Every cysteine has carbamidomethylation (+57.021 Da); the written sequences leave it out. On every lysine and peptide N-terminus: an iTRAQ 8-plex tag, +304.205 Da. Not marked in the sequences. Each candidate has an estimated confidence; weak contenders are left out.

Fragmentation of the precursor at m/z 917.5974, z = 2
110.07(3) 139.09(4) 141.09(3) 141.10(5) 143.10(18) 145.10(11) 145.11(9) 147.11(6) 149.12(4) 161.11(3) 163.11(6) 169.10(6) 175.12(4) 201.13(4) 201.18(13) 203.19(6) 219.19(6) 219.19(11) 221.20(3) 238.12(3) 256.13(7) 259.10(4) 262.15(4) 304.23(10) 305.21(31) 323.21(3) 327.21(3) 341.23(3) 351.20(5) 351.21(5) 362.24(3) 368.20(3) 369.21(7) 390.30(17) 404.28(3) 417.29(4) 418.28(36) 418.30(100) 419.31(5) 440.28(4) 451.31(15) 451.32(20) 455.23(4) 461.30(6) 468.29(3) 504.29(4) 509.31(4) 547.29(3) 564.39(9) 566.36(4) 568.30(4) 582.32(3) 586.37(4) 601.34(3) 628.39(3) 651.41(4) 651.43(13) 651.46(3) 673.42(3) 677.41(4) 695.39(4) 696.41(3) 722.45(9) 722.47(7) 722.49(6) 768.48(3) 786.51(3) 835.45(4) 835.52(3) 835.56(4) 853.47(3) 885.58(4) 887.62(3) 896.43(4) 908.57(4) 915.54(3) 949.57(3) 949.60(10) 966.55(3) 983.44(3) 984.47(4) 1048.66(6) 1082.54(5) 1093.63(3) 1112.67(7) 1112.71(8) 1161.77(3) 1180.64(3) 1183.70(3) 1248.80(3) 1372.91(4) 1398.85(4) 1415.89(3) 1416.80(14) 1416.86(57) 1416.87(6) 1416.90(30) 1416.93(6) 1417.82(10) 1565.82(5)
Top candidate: IPASIVNLASLK (prob. 99%)
Mods: only the fixed ones | Monoisotopic mass: 1833.1549 Da | Bond coverage: 10 of 11 | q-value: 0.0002 | Residues whose order the peaks leave open: P2-A3
Fragment matches:
* 418.30 = b1
* 451.32 = y1
* 390.30 = a1
* 651.43 = y3
* 949.60 = y6
* 564.39 = y2
* 1112.71 = b8
* 369.21 = int PASI
* 722.47 = y4
* 1416.87 = y11
* 1048.66 = y7
* 835.56 = y5
* 908.57 = parent-18^2
* 885.58 = b6
* 651.41 = y10-18^2
* 1398.85 = y11-18
* 1161.77 = y8
* 673.42 = b4
* 1248.80 = y9
* 327.21 = int IVN
* 786.51 = b5
* 768.48 = b5-18

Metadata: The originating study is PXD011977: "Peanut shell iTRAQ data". Sample organism: Arachis hypogaea. Sample details: run type: fraction series; material: shell; extract: high-pH reversed-phase peptide fraction; itraq channels: mixed treatment conditions. The peptides come from proteins digested with trypsin. Instrument used: TripleTOF 5600.